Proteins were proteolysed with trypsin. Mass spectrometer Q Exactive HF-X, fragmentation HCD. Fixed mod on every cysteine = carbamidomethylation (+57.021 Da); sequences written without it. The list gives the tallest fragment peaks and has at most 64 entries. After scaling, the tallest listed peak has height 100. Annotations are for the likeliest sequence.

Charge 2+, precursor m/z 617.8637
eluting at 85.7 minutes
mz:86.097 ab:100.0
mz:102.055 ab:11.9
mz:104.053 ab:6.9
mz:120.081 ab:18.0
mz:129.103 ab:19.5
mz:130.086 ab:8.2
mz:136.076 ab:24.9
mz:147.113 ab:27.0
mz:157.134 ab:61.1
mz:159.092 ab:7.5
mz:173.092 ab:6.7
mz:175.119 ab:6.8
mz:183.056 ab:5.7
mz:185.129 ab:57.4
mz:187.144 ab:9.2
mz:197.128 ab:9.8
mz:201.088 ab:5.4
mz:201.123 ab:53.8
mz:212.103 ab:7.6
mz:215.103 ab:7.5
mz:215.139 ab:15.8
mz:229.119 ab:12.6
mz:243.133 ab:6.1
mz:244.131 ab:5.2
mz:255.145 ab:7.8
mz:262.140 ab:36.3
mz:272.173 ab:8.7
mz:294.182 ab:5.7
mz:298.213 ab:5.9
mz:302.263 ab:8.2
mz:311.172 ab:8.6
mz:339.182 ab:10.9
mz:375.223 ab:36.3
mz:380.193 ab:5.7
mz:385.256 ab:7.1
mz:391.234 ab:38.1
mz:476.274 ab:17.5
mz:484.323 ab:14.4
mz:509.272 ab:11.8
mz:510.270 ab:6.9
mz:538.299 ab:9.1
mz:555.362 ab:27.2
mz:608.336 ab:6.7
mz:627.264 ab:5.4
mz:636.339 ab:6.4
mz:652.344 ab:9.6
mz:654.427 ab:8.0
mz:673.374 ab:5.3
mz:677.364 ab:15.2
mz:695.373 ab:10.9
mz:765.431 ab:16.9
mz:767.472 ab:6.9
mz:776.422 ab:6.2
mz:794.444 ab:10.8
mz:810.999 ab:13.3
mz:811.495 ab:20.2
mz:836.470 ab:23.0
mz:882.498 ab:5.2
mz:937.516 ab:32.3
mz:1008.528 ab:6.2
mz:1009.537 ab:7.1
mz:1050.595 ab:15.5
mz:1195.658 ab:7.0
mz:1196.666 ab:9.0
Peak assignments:
mz,ion
147.11,y1 +K
294.18,y2 +F
391.23,y3 +P
538.30,y4 +F
652.34,y5 +N
765.43,y6 +L
836.47,y7 +A
937.52,y8 +T
1050.60,y9 +L
185.13,b2 +AL
298.21,b3 +L
129.10,y1-H2O
130.09,y1-NH3
157.13,a2
173.09,internal-TA
187.14,internal-LT-CO
197.13,internal-LT-H2O
215.14,internal-LT
86.10,imm(L/I)
120.08,imm(F)
Top hit: ALLTALNFPFK
Certainty: 99%
Formula: C61H95N13O14 | Mass error: +0.6 ppm | Explained intensity: 48% | Bond coverage: 9 of 10 | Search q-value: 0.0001 | Precursor neutral mass: 1233.713 Da